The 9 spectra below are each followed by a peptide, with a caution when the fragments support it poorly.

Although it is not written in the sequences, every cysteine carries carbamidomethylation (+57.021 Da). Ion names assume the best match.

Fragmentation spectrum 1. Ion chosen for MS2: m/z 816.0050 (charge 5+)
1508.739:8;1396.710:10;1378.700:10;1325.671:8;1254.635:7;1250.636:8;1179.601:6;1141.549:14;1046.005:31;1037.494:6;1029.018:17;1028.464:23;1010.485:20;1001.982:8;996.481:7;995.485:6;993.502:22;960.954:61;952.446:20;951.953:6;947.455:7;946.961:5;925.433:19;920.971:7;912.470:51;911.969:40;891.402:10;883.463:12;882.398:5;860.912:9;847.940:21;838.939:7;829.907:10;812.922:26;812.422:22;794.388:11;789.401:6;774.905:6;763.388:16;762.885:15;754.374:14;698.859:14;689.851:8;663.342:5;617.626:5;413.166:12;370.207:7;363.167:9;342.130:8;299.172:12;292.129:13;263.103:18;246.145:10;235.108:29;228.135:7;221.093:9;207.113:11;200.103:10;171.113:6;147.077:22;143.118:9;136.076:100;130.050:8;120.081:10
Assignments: 147.077 y1, 246.145 y2, 891.402 y8, 1028.464 y9, 1141.549 y10, 1254.635 y11, 1325.671 y12, 663.342 y12++, 1396.710 y13, 698.859 y13++, 762.885 y14++, 812.422 y15++, 847.940 y16++, 883.463 y17++, 911.969 y18++, 993.502 y19++, 1029.018 y20++, 263.103 b2, 952.446 b8, 1508.739 b13, 860.912 b15++, 925.433 b16++, 960.954 b17++, 1010.485 b18++, 1046.005 b19++, 130.050 y1-NH3, 228.135 y2-H2O, 1378.700 y13-H2O, 689.851 y13-H2O++, 754.374 y14-NH3++, 838.939 y16-H2O++, 794.388 b14-H2O++, 951.953 b17-H2O++, 1001.982 b18-NH3++, 1037.494 b19-NH3++, 235.108 a2, 143.118 int. AV-CO, 171.113 int. AV, 200.103 int. QA, 221.093 int. YG, 292.129 int. AYG, 299.172 int. AVQ, 342.130 int. PDE, 363.167 int. AYGA, 370.207 int. AAVQ, 413.166 int. PDEA, 120.081 imm. F, 136.076 imm. Y, 763.388 y14++ isotope, 812.922 y15++ isotope, 912.470 y18++ isotope
ID: DFFN[Deamidated]GKELNKSINPDEAVAYGAAVQAAILHGDKSEEVQ
P(correct): 90%
Molecular formula: C179H275N47O62
Intensity explained: 91%
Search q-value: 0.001
Precursor neutral mass: 4074.989 Da

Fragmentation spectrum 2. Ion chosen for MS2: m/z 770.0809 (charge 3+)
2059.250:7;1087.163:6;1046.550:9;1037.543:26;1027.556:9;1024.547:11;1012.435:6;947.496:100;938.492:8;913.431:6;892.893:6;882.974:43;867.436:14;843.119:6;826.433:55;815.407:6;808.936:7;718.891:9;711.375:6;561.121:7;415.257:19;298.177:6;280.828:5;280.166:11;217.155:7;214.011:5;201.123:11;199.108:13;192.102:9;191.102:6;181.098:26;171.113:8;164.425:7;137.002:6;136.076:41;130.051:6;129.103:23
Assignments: 217.155 y2, 415.257 y4, 867.436 b9, 826.433 b16++, 882.974 b17++, 947.496 b18++, 1046.550 b20++, 938.492 b18-H2O++, 1037.543 b20-H2O++, 171.113 int. AV, 181.098 int. PT-H2O, 199.108 int. PT, 201.123 int. TV, 280.166 int. PTV-H2O, 298.177 int. PTV
ID: SETGAGKHVPRAVFVDLEPTVV
P(correct): 60%
Precursor neutral mass: 2307.221 Da

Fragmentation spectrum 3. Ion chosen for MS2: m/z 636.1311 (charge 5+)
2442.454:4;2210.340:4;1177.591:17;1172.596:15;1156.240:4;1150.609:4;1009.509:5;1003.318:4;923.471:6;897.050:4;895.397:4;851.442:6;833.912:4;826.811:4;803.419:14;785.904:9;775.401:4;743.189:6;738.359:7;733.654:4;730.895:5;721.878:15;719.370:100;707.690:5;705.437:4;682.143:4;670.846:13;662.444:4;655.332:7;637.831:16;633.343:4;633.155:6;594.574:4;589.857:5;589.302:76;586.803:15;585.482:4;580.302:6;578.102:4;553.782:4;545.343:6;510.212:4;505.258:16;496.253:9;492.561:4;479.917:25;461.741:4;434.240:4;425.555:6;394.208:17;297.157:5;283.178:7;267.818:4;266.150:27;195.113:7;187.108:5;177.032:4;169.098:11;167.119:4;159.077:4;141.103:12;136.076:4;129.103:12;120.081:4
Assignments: 545.343 y4, 775.401 y6, 1172.596 y11, 586.803 y11++, 670.846 y13++, 719.370 y14++, 479.917 y14+++, 803.419 y16++, 738.359 b6, 851.442 b7, 461.741 b8++, 1009.509 b9, 505.258 b9++, 553.782 b10++, 1177.591 b11, 589.302 b11++, 637.831 b12++, 425.555 b12+++, 721.878 b14++, 785.904 b15++, 580.302 b17+++, 129.103 y1-H2O, 496.253 b9-H2O++, 141.103 int. PA-CO, 159.077 int. AS, 167.119 int. PP-CO, 169.098 int. PA, 195.113 int. PP, 266.150 int. PAP, 297.157 int. PAQ, 394.208 int. PPAQ, 434.240 int. PAPPA
ID: DSLREHLASPAPPAQPAPPAPASAADDERLK as its M+1 isotope
P(correct): 90%
Molecular formula: C137H219N41O46
Intensity explained: 77%
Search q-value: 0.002
Precursor neutral mass: 3175.619 Da (M+1 peak)

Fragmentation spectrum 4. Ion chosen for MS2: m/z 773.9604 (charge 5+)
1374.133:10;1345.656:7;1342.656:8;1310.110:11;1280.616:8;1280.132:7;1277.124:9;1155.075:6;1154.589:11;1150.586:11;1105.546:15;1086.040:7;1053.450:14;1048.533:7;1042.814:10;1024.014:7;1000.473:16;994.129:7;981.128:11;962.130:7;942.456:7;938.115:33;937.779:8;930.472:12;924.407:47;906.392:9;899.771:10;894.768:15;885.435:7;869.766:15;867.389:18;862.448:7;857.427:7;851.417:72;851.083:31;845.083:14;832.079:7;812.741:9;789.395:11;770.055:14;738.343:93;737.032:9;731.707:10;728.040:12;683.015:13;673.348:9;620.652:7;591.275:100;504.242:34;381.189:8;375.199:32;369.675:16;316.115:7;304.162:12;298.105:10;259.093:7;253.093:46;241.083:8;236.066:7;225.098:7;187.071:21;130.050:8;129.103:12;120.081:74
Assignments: 304.162 y2, 375.199 y3, 504.242 y4, 591.275 y5, 738.343 y6, 369.675 y6++, 867.389 y7, 924.407 y8, 1053.450 y9, 253.093 b2, 381.189 b3, 930.472 b15++, 620.652 b15+++, 737.032 b17+++, 1154.589 b18++, 770.055 b18+++, 832.079 b20+++, 851.083 b21+++, 894.768 b22+++, 937.779 b23+++, 1042.814 b26+++, 130.050 y1-H2O, 906.392 y8-H2O, 225.098 a2, 187.071 int. GE, 241.083 int. EE-H2O, 259.093 int. EE, 298.105 int. EEG-H2O, 316.115 int. EEG, 120.081 imm. F, 851.417 b21+++ isotope, 938.115 b23+++ isotope
ID: DHKFDLMYAKRAFVHWYVGEGMEEGEFSEARE as its M+2 isotope
P(correct): 99%
Molecular formula: C174H247N45O52S2
Intensity explained: 72%
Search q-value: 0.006
Precursor neutral mass: 3864.766 Da (M+2 peak)

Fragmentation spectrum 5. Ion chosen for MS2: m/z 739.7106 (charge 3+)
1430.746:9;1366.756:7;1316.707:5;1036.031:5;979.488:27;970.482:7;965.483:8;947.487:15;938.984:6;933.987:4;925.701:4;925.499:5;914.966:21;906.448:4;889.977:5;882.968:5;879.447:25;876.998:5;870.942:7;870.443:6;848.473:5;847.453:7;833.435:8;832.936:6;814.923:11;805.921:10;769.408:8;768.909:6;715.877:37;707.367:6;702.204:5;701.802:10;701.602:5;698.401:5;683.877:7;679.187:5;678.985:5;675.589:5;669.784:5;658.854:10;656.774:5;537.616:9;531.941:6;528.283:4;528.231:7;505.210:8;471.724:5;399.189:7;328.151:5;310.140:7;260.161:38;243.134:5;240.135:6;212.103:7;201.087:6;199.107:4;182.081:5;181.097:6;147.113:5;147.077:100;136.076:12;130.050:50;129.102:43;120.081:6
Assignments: 147.077 y1, 260.161 y2, 1316.707 b12, 658.854 b12++, 1430.746 b13, 715.877 b13++, 814.923 b15++, 879.447 b16++, 914.966 b17++, 979.488 b18++, 1036.031 b19++, 130.050 y1-NH3, 243.134 y2-NH3, 240.135 b2-H2O, 707.367 b13-NH3++, 805.921 b15-H2O++, 870.443 b16-H2O++, 870.942 b16-NH3++, 906.448 b17-NH3++, 970.482 b18-H2O++, 181.097 int. PT-H2O, 199.107 int. PT, 201.087 int. EA, 212.103 int. NP, 310.140 int. PTE-H2O, 328.151 int. PTE, 399.189 int. PTEA, 528.231 int. PTEAE
ID: KELGTVM[Oxidation]RSLGQNPTEAELQ
P(correct): 90%
Molecular formula: C92H157N27O34S
Intensity explained: 62%
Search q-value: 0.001
Precursor neutral mass: 2216.110 Da

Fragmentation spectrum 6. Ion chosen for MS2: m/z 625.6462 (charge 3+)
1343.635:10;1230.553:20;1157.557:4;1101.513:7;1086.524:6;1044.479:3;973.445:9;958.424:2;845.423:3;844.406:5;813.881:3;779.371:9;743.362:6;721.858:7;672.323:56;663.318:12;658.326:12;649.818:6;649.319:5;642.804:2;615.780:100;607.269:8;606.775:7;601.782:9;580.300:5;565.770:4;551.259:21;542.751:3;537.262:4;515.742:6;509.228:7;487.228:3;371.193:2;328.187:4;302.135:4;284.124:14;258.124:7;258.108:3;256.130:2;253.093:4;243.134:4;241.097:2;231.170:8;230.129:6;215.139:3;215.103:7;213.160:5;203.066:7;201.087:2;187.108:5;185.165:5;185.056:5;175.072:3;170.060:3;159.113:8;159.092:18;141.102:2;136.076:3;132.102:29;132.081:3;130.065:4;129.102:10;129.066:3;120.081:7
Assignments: 132.102 y1, 231.170 y2, 258.124 b2, 580.300 b5, 743.362 b6, 844.406 b7, 973.445 b8, 487.228 b8++, 515.742 b9++, 1101.513 b10, 551.259 b10++, 1230.553 b11, 615.780 b11++, 1343.635 b12, 672.323 b12++, 721.858 b13++, 779.371 b14++, 213.160 y2-H2O, 542.751 b10-NH3++, 606.775 b11-H2O++, 607.269 b11-NH3++, 663.318 b12-H2O++, 813.881 b15-H2O++, 230.129 a2, 129.066 int. GA, 159.113 int. SV-CO, 175.072 int. DS-CO, 185.056 int. DS-H2O, 187.108 int. SV, 201.087 int. AE, 203.066 int. DS, 215.103 int. VD, 215.139 int. EL-CO, 243.134 int. EL, 258.108 int. EGA, 284.124 int. VDS-H2O, 302.135 int. VDS, 328.187 int. LVD, 371.193 int. GAEL, 136.076 imm. Y, 159.092 imm. W
ID: WAKGHYTEGAELVDSVL
P(correct): 99%
Molecular formula: C85H127N21O27
Intensity explained: 80%
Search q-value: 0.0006
Precursor neutral mass: 1873.917 Da

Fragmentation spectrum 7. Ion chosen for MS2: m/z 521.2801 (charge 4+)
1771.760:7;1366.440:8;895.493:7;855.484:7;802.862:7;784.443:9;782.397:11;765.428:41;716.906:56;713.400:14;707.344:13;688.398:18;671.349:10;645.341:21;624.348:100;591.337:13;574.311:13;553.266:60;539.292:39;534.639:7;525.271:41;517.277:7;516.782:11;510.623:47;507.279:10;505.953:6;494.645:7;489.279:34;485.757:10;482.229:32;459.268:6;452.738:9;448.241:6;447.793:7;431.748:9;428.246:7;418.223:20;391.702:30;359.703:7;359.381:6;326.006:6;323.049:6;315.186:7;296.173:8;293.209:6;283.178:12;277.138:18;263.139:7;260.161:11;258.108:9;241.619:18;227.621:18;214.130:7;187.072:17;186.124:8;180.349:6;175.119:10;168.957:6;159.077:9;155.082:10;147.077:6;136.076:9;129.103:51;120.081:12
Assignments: 175.119 y1, 591.337 y4, 296.173 y4++, 431.748 y7++, 539.292 y9++, 624.348 y11++, 688.398 y12++, 459.268 y12+++, 716.906 y13++, 765.428 y14++, 510.623 y14+++, 214.130 b2, 482.229 b4, 241.619 b4++, 553.266 b5, 277.138 b5++, 707.344 b7, 418.223 b8++, 574.311 y4-NH3, 525.271 a5, 516.782 precursor-H2O++++, 155.082 int. PG, 159.077 int. SA, 186.124 int. GK, 283.178 int. PGK, 136.076 imm. Y
ID: GRMHAPGKGISQSALPYRR
P(correct): 75%
Next best: GRMHAPGKGLSQSALPYRR - 15%
The sequence fits with Ile and with Leu.
Precursor neutral mass: 2081.091 Da

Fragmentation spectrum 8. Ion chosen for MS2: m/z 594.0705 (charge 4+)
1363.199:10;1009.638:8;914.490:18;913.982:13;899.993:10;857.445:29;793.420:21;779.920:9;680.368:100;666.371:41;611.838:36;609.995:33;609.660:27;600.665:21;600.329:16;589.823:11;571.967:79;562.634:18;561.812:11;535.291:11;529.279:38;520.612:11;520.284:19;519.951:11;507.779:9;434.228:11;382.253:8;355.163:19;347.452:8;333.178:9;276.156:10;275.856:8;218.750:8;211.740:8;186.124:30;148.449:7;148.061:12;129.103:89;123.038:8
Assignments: 148.061 y1, 276.156 y2, 333.178 y3, 434.228 y4, 507.779 y9++, 611.838 b10++, 680.368 b11++, 793.420 b13++, 529.279 b13+++, 857.445 b14++, 571.967 b14+++, 913.982 b15++, 609.660 b15+++, 589.823 precursor-NH3++++, 186.124 int. GK, 355.163 int. PEQ, 609.995 b15+++ isotope, 914.490 b15++ isotope
ID: VRTGTYRQLFHPEQLITGKE
P(correct): 90%
Molecular formula: C106H169N31O31
Intensity explained: 60%
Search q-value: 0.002
Precursor neutral mass: 2372.253 Da

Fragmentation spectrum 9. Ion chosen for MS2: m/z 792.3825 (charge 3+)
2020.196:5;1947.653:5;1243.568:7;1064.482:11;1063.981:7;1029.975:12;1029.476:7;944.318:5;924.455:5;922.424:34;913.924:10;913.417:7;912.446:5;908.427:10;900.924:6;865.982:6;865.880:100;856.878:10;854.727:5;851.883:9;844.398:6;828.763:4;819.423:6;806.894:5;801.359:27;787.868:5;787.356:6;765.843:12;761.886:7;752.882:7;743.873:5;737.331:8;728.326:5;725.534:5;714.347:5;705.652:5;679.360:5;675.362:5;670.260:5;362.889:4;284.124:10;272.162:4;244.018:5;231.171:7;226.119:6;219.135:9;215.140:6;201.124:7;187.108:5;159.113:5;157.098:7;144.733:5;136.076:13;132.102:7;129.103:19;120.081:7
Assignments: 132.102 y1, 231.171 y2, 1243.568 b12, 737.331 b14++, 765.843 b15++, 801.359 b16++, 865.880 b17++, 922.424 b18++, 1029.476 b20++, 670.260 b7-NH3, 728.326 b14-H2O++, 856.878 b17-H2O++, 913.417 b18-H2O++, 1063.981 b21-H2O++, 1064.482 b21-NH3++, 159.113 int. SV-CO, 187.108 int. SV, 136.076 imm. Y, 913.924 b18-H2O++ isotope, 1029.975 b20++ isotope
ID: SGAGNNWAKGHYTEGAELVDSVL
P(correct): 90%
Molecular formula: C103H155N29O36
Intensity explained: 57%
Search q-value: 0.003
Precursor neutral mass: 2374.126 Da

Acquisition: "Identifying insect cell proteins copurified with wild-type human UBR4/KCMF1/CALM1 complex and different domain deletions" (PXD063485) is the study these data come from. Origin (species): Trichoplusia ni. Conditions of this sample: strain: High Five cells; material: purified recombinant human UBR4/KCMF1/CALM1 complex with copurified insect proteins; extract: HisTrap affinity and size-exclusion purification. Enzymatic digestion was performed using Asp-N. Instrument: Orbitrap Exploris 480 (fragmentation by HCD).